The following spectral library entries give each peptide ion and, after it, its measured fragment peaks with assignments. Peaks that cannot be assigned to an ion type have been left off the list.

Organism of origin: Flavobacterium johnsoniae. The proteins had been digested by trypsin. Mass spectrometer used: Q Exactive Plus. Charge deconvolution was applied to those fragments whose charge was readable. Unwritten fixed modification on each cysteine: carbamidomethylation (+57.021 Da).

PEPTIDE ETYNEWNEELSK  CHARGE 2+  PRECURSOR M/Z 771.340
129.10: 0.492 = y(1)-H2O, 130.09: 0.113 = y(1)-NH3, 136.08: 1.000 = Y immonium, 147.11: 0.143 = y(1), 234.14: 0.290 = y(2), 278.11: 0.177 = internal YN, 347.23: 0.210 = y(3), 719.35: 0.293 = y(6), 905.43: 0.480 = y(7), 1034.47: 0.239 = y(8),
1148.53: 0.273 = y(9)
Est. probability: 0.99

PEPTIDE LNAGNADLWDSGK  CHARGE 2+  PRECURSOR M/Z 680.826
129.10: 1.000 = y(1)-H2O, 130.09: 0.195 = y(1)-NH3, 147.11: 0.539 = y(1), 159.09: 0.160 = W immonium, 211.11: 0.132 = b(2)-NH3, 228.13: 0.552 = b(2), 291.17: 0.136 = y(3), 406.19: 0.202 = y(4), 592.27: 0.311 = y(5), 671.82: 0.052 = prec-H2O²⁺,
705.36: 0.247 = y(6), 820.39: 0.332 = y(7), 891.42: 0.151 = y(8), 1005.46: 0.074 = y(9), 1062.50: 0.286 = y(10), 1133.53: 0.380 = y(11)
Est. probability: 0.99

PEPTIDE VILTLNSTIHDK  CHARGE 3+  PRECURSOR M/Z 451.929
110.07: 0.227 = H immonium, 129.10: 1.000 = y(1)-H2O, 130.09: 0.410 = y(1)-NH3, 147.11: 0.501 = y(1), 185.16: 0.772 = a(2), 213.16: 0.180 = b(2), 262.14: 0.065 = y(2), 399.20: 0.179 = y(3), 464.25: 0.079 = y(8)²⁺, 700.36: 0.151 = y(6),
814.40: 0.260 = y(7), 927.48: 0.163 = y(8)
Est. probability: 0.99

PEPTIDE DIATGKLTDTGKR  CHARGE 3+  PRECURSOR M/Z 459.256
175.12: 0.038 = y(1), 201.12: 1.000 = a(2), 229.12: 0.151 = b(2), 461.28: 0.140 = y(4), 576.31: 0.050 = y(5), 677.36: 0.232 = y(6), 790.44: 0.326 = y(7), 975.56: 0.142 = y(9), 1076.61: 0.195 = y(10), 1129.64: 0.091 = y(11)-H2O,
1147.64: 0.583 = y(11)
Est. probability: 0.99

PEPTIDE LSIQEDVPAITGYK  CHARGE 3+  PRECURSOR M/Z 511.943
129.10: 0.182 = y(1)-H2O, 130.09: 0.093 = y(1)-NH3, 136.08: 0.213 = Y immonium, 141.10: 0.037 = internal PA-CO, 147.11: 0.203 = y(1), 169.10: 0.123 = internal PA, 173.13: 0.062 = a(2), 183.11: 0.041 = b(2)-H2O, 201.12: 0.077 = b(2), 215.14: 0.073 = internal IT,
245.08: 0.096 = internal ED, 296.19: 0.067 = b(3)-H2O, 310.18: 0.056 = y(2), 367.20: 0.082 = y(3), 373.14: 0.100 = internal QED, 468.24: 0.123 = y(4), 581.33: 0.102 = y(5), 652.36: 0.198 = y(6), 686.33: 0.129 = b(6), 749.42: 1.000 = y(7)
Est. probability: 0.99